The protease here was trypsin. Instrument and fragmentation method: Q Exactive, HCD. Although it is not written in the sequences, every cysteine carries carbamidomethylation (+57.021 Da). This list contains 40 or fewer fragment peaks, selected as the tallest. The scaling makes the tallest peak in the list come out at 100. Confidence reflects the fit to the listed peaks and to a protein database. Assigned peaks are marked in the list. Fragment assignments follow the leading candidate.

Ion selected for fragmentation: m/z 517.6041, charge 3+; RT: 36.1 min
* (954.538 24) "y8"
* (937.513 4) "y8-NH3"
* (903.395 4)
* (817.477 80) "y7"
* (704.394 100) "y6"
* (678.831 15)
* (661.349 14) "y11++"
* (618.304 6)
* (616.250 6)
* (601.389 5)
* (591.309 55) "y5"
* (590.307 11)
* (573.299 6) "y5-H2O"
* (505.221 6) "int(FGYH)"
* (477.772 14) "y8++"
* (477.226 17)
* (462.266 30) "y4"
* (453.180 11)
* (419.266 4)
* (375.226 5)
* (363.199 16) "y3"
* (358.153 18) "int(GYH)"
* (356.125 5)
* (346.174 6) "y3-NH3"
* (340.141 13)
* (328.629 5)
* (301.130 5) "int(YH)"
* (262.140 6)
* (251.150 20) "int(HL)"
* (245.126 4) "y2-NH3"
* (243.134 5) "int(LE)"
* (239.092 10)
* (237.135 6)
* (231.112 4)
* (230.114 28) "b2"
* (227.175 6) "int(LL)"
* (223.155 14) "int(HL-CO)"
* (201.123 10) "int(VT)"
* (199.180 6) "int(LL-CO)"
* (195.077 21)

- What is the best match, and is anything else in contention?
  1. TQFGYHLLEVTSR | 99%

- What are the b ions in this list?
  b2.

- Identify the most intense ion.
  For m/z 704.394, the assignment is y6: the last 6 residues (LEVTSR), charge 1+.

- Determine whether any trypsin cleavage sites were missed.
  It has none.